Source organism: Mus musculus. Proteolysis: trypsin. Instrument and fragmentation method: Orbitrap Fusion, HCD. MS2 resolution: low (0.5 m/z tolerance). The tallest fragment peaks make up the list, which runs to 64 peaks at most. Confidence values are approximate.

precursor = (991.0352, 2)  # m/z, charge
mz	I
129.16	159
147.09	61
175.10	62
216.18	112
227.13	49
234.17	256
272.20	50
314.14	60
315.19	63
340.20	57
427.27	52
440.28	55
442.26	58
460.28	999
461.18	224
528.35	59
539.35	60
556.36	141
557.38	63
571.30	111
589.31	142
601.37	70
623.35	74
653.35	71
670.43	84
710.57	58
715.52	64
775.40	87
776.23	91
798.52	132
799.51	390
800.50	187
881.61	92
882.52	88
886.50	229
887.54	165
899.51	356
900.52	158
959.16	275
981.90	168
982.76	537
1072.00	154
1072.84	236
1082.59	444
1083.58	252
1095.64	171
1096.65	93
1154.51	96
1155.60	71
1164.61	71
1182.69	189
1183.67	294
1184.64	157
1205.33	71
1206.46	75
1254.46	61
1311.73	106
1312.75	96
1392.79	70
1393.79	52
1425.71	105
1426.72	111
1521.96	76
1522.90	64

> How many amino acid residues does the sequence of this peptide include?
Peptide length = 19 residues.

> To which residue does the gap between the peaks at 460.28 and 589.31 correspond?
Peak-to-peak difference 129.03; matches glutamate (E), residue mass 129.04.

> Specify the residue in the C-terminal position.
Lysine, i.e. K.

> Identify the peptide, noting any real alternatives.
KLSQVNGATPVSPIEPESK (very high)

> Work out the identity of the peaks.
147.09 y(1)
234.17 y(2)
460.28 y(4)
589.31 y(5)
799.51 y(7)
886.50 y(8)
1082.59 y(10)
1183.67 y(11)
1311.73 y(13)
1425.71 y(14)
556.36 b(5)
670.43 b(6)
798.52 b(8)
899.51 b(9)
1095.64 b(11)
1182.69 b(12)
1392.79 b(14)
1521.96 b(15)
129.16 y(1)-H2O
216.18 y(2)-H2O
442.26 y(4)-H2O
571.30 y(5)-H2O
440.28 b(4)-NH3
539.35 b(5)-NH3
653.35 b(6)-NH3
710.57 b(7)-NH3
1164.61 b(12)-H2O
528.35 a(5)
981.90 parent-H2O^2
461.18 y(4) iso1
557.38 b(5) iso1
800.50 y(7) iso1
887.54 y(8) iso1
900.52 b(9) iso1
1083.58 y(10) iso1
1096.65 b(11) iso1
1184.64 y(11) iso1
1312.75 y(13) iso1
1393.79 b(14) iso1
1426.72 y(14) iso1
1522.90 b(15) iso1

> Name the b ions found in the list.
b5, b6, b8, b9, b11, b12, b14 and b15.

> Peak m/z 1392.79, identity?
The m/z 1392.79 peak is b(14), meaning the first 14 residues (KLSQVNGATPVSPI), charge 1+.

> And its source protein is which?
Myb-binding protein 1A (Mybbp1a, Q7TPV4), residues 1269 to 1287.

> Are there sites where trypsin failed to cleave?
1 found, after K1.